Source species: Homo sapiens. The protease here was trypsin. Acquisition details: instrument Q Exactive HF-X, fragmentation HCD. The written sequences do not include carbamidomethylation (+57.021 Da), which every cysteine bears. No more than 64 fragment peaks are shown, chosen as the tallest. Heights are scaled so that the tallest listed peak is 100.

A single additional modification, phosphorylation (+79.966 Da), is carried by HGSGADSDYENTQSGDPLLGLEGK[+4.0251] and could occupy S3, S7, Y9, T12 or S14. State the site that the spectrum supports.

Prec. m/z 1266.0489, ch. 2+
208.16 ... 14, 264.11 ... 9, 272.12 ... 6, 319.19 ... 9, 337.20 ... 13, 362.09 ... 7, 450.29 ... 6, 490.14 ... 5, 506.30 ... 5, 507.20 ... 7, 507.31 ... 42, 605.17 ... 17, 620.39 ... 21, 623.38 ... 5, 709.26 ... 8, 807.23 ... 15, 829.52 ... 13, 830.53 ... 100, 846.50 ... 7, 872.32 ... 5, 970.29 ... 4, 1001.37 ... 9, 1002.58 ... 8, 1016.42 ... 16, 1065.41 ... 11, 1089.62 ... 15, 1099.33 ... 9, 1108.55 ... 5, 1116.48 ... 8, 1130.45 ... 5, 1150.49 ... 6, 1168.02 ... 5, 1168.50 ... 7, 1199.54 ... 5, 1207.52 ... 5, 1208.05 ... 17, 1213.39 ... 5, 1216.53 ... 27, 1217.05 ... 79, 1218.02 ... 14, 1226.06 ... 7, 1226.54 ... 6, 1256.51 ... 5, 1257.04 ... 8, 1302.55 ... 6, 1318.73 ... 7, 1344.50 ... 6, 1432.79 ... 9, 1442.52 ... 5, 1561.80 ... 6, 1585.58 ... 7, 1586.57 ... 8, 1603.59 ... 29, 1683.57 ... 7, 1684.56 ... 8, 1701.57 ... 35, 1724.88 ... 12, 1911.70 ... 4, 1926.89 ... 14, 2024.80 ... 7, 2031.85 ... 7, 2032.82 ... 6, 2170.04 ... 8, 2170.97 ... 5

The signal assigned to b3 at 362.09, b6 at 605.17 and y21 at 2170.04 is compatible with S3 and not with S7. Supporting ion data: b6 at 605.17, b8 at 807.23 and y16 at 1724.88. Fit: S3, not Y9. The fragment evidence, b6 at 605.17, b8 at 807.23 and y16 at 1724.88, agrees with S3 but not with T12. The residue carrying it is S3: HGS[+79.9663]GADSDYENTQSGDPLLGLEGK[+4.0251].

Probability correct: 99%
Peak labels: y2 (208.16), b3-H3PO4 (264.11), y3-H2O (319.19), y3 (337.20), b3 (362.09), y4 (450.29), b5 (490.14), b6-H3PO4 (507.20), y5 (507.31), b6 (605.17), y6 (620.39), internal-PLLGLE (623.38), b8-H3PO4 (709.26), b8 (807.23), y8 (830.53), b9-H3PO4 (872.32), b9 (970.29), b10-H3PO4 (1001.37), y10 (1002.58), y11 (1089.62), b10 (1099.33), b11 (1213.39), prec-H3PO4^2 (1217.05), prec-H2O^2 (1257.04), y13 (1318.73), b13-H3PO4 (1344.50), y15 (1561.80), b16-H3PO4 (1603.59), b16-H2O (1683.57), b16-NH3 (1684.56), b16 (1701.57), y16 (1724.88), b18 (1911.70), b19 (2024.80), y21 (2170.04)